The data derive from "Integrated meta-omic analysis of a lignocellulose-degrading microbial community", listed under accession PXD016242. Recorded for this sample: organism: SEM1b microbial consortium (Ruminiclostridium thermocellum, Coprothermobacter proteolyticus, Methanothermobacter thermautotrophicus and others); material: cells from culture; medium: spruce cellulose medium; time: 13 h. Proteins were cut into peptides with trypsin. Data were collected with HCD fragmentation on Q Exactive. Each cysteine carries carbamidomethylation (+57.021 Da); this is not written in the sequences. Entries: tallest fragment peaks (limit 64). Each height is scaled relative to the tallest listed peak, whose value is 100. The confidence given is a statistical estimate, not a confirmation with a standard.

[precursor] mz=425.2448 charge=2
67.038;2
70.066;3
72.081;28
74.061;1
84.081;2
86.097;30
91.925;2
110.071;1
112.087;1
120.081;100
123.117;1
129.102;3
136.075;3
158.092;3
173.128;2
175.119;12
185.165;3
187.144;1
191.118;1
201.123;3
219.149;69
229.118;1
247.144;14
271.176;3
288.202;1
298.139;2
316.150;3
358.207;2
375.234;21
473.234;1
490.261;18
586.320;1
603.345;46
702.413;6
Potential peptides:
- FVIDSLR, 0.99
Modified residues: none
Chemical formula: C39H64N10O11
Calculated monoisotopic mass: 848.4756 Da
Protein match: Phosphatidylglycerol--prolipoprotein diacylglyceryl transferase (lgt, L7VQT4)
Species: Thermoclostridium stercorarium
Precursor neutral mass: 848.475 Da
Residues the ladder does not order: none
Fragment ions:
immonium V: 72.081
immonium L/I: 86.097
immonium R-NH3: 112.087
immonium F: 120.081
y1-NH3: 158.092
SL-CO internal: 173.128
y1: 175.119
SL internal: 201.123
a2: 219.149
ID internal: 229.118
b2: 247.144
y2-NH3: 271.176
y2: 288.202
IDS-H2O internal: 298.139
IDS internal: 316.150
y3-NH3: 358.207
y3: 375.234
y4-NH3: 473.234
y4: 490.261
y5-NH3: 586.320
y5: 603.345
y6: 702.413